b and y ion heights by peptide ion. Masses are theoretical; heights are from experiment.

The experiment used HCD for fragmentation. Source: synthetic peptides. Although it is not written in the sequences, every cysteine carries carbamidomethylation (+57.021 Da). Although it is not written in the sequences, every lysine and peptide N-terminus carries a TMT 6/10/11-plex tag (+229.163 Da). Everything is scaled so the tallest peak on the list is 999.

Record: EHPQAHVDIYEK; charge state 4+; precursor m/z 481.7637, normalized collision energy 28
248.639/30 b2^2+
310.498/20 b6^3+
334.694/100 y3^2+
359.213/40 b1
361.195/10 b4^2+
376.276/400 y1
381.863/699 b8^3+
396.714/30 b5^2+
419.558/80 b9^3+
465.243/220 b6^2+
473.912/20 b10^3+
476.928/20 y10^3+
496.272/160 b2
505.318/599 y2
514.777/80 b7^2+
572.291/999 b8^2+
628.833/310 b9^2+
668.382/240 y3
710.365/30 b10^2+
721.383/10 b4
781.466/30 y4
792.420/20 b5
896.493/10 y5

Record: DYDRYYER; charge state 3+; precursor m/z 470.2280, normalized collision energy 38
175.119/999 y1
304.162/180 y2
345.197/519 b1
390.198/300 b4^2+
393.698/579 y5^2+
467.225/509 y3
471.730/100 b5^2+
508.260/230 b2
532.743/569 y7^2+
553.261/90 b6^2+
617.783/250 b7^2+
623.287/509 b3
630.288/400 y4

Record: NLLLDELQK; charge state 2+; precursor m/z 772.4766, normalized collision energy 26
344.213/190 b1
376.276/290 y1
457.297/370 b2
504.334/280 y2
570.381/509 b3
617.418/330 y3
683.465/430 b4
746.461/999 y4
798.492/969 b5
861.488/480 y5
927.535/240 b6
974.572/470 y6
1040.619/180 b7
1087.656/320 y7
1168.677/210 b8
1200.740/100 y8

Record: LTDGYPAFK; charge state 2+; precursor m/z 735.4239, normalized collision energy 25
343.254/320 b1
376.276/420 y1
444.302/130 b2
523.344/110 y2
559.329/999 b3
616.350/90 b4
691.434/709 y4
779.414/490 b5
911.519/939 y6
947.504/100 b7
1026.546/140 y7
1094.572/170 b8
1127.593/330 y8

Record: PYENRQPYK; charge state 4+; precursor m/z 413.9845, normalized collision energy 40
318.700/60 y3^2+
376.276/999 y1
445.240/310 b5^2+
490.286/160 b2
509.269/170 b6^2+
517.801/210 y6^2+
539.339/430 y2
582.322/210 y7^2+
619.329/40 b3
636.392/519 y3
663.854/40 y8^2+
733.372/40 b4
764.450/50 y4

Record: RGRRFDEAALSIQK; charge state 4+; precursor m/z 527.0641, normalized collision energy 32
252.671/96 y2^2+
309.213/74 y3^2+
339.868/64 b6^3+
376.276/500 y1
382.883/21 b7^3+
406.562/21 b8^3+
430.241/106 b9^3+
467.935/181 b10^3+
496.946/276 b11^3+
504.334/999 y2
509.299/85 b6^2+
534.641/138 b12^3+
577.327/138 b13^3+
609.339/21 b8^2+
617.418/128 y3
644.857/149 b9^2+
701.399/159 b10^2+
704.450/96 y4
744.915/159 b11^2+
801.457/106 b12^2+

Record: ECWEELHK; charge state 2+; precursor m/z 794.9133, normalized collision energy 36
359.213/420 b1
376.276/999 y1
513.335/629 y2
519.243/190 b2
626.419/150 y3
705.323/120 b3
755.461/130 y4
834.365/390 b4
963.408/839 b5
1070.583/140 y6
1076.492/609 b6
1213.551/150 b7
1230.614/190 y7

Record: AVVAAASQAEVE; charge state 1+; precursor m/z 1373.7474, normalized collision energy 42
301.207/889 b1
400.276/999 b2
499.344/829 b3
570.381/749 b4
641.418/420 b5
712.456/160 b6
799.488/60 b7
927.546/40 b8

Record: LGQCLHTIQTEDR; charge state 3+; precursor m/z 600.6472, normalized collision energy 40
175.119/769 y1
290.146/350 y2
343.254/250 b1
400.276/330 b2
419.188/60 y3
469.758/170 b6^2+
500.246/20 y8^2+
520.236/120 y4
520.281/70 b7^2+
528.334/919 b3
576.823/20 b8^2+
640.853/10 b9^2+
648.295/230 y5
688.365/999 b4
761.379/400 y6
801.449/490 b5
862.427/559 y7
938.508/30 b6
999.485/180 y8
1112.569/30 y9
1272.600/20 y10

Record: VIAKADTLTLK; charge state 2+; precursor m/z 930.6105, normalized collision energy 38
329.239/917 b1
376.276/999 y1
442.323/458 b2
489.360/282 y2
513.360/235 b3
528.845/235 b6^2+
590.407/235 y3
635.910/94 b8^2+
703.492/106 y4
709.953/141 y9^2+
766.495/176 y10^2+
804.539/388 y5
870.618/259 b4
919.566/94 y6
941.655/129 b5
990.603/247 y7
1056.682/611 b6
1157.729/94 b7
1270.813/129 b8
1347.861/82 y8
1371.861/212 b9
1531.982/94 y10

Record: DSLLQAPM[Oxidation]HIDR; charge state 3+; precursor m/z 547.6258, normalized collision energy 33
175.119/190 y1
270.648/100 y4^2+
290.146/60 y2
344.166/40 y5^2+
345.197/30 b1
392.692/579 y6^2+
403.230/100 y3
428.211/120 y7^2+
432.229/140 b2
540.289/230 y4
545.313/999 b3
619.824/20 b9^2+
658.397/649 b4
687.324/60 y5
733.879/20 b11^2+
784.377/360 y6
786.456/290 b5
855.414/90 y7
857.493/160 b6
983.473/30 y8

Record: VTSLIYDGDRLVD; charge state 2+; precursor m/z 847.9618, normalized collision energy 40
233.113/40 y2
329.239/460 b1
430.286/210 b2
502.298/480 y4
517.318/440 b3
630.402/579 b4
674.347/999 y6
675.367/430 b10^2+
731.909/30 b11^2+
743.486/430 b5
781.443/30 b12^2+
789.374/60 y7
906.550/100 b6
952.437/80 y8
1021.577/250 b7
1065.521/70 y9
1078.598/30 b8
1178.605/50 y10
1193.625/80 b9
1265.637/80 y11
1366.685/150 y12